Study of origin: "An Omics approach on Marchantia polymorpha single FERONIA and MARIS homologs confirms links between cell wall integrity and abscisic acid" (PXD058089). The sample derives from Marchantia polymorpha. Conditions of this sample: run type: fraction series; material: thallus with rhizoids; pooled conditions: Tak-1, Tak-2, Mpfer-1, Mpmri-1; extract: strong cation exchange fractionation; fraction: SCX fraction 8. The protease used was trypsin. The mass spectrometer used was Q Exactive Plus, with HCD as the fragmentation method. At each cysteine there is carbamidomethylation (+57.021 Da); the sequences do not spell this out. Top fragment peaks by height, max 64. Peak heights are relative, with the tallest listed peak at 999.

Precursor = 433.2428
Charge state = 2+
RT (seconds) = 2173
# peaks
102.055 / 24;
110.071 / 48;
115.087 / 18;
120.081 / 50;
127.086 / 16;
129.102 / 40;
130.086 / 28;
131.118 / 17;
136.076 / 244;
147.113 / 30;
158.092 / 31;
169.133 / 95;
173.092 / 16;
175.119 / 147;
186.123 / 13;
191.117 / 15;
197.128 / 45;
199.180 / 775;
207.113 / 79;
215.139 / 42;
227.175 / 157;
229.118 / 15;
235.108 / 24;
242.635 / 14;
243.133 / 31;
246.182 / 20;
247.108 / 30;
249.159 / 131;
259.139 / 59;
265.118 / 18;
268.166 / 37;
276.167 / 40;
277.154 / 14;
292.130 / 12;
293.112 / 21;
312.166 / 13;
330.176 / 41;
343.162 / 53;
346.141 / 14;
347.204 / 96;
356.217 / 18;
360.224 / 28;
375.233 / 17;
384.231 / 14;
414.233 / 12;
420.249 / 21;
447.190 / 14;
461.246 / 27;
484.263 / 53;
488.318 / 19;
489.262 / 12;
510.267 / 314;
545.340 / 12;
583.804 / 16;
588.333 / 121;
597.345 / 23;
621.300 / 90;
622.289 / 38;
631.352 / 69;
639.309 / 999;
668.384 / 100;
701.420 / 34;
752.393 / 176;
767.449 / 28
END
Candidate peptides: {"LIEYATR": "secure, 99%"}
Mods: none
Molecular formula: C39H64N10O12
Explained intensity: 72%
Source protein: Acetyl-coenzyme A carboxylase carboxyl transferase subunit beta, chloroplastic (accD, P12217)
Protein's organism: Marchantia polymorpha
Fragment matches: 102.06 E immonium, 136.08 Y immonium, 158.09 y1-NH3, 173.09 internal AT, 175.12 y1, 199.18 a2, 207.11 internal YA-CO, 215.14 internal IE-CO, 227.18 b2, 235.11 internal YA, 243.13 internal IE, 259.14 y2-NH3, 265.12 internal EY-CO, 276.17 y2, 293.11 internal EY, 330.18 y3-NH3, 347.20 y3, 356.22 b3, 510.27 y4, 621.30 y5-H2O, 622.29 y5-NH3, 639.31 y5, 752.39 y6